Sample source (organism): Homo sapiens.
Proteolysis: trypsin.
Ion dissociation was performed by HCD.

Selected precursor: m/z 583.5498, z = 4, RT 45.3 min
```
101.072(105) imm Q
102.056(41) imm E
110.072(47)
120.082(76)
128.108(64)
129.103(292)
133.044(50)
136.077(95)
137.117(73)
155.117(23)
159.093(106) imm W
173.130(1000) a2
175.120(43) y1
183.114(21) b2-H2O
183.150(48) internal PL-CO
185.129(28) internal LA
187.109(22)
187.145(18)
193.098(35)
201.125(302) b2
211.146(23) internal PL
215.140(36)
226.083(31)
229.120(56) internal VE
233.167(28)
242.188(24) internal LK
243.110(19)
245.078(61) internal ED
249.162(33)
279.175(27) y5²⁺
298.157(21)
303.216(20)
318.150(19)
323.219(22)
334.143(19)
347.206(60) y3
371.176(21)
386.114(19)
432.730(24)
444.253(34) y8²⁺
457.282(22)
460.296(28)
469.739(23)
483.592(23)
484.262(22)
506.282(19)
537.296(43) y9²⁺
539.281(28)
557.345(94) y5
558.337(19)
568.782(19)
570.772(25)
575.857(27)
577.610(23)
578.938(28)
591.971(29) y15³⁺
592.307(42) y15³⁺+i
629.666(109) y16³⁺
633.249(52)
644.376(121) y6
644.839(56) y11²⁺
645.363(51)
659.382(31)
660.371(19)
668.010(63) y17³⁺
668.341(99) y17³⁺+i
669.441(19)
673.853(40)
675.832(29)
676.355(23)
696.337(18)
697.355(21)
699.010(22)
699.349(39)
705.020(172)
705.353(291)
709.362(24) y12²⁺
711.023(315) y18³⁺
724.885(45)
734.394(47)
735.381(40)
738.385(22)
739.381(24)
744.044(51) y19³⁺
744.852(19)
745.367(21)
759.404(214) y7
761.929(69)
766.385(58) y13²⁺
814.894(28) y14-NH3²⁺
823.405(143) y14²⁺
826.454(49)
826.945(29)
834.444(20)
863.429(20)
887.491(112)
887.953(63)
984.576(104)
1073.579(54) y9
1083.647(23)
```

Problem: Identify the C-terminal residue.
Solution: Arginine [R].

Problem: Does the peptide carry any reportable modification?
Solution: No.

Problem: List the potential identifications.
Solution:
1. TVEDLKNNESQWKDSPLATR - 99%

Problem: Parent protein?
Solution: Ubiquitin conjugation factor E4 B (UBE4B, O95155), residues 789 to 808.

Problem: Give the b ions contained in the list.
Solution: b2.

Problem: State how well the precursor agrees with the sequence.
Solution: m/z (calc) = 583.5448; error = +8.5 ppm.

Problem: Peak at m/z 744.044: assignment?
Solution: The identity of the m/z 744.044 peak is y19³⁺: the last 19 residues (VEDLKNNESQWKDSPLATR), charge 3+.